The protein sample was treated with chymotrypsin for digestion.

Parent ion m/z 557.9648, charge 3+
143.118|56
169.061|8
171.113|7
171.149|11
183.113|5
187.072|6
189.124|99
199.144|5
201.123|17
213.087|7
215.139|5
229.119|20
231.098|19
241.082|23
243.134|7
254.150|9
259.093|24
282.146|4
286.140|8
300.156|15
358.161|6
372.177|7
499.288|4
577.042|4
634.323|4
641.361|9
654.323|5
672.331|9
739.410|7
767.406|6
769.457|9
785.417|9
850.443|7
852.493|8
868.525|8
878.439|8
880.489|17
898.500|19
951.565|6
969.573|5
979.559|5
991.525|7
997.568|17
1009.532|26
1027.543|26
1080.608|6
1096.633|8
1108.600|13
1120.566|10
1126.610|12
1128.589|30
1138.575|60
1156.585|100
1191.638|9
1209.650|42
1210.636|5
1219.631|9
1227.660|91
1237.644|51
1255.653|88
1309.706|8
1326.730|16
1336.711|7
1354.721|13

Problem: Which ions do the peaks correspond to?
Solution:
169.061,internal EG-H2O
171.113,y2-H2O
171.149,internal VV-CO
187.072,internal EG
189.124,y2
199.144,internal VV
201.123,internal EV-CO
215.139,internal LE-CO
229.119,internal EV
231.098,a2
241.082,b2-H2O
243.134,internal LE
259.093,b2
286.140,internal VEG
300.156,y3-H2O
358.161,internal EEV
372.177,internal LEE
654.323,b5-H2O
672.331,b5
767.406,b6-H2O
785.417,b6
880.489,b7-H2O
898.500,b7
1009.532,b8-H2O
1027.543,b8
1128.589,a9
1138.575,b9-H2O
1156.585,b9
1227.660,a10
1237.644,b10-H2O
1255.653,b10
1326.730,a11
1336.711,b11-H2O
1354.721,b11

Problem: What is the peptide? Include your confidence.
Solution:
1. EEEKRILEEVVEGL - high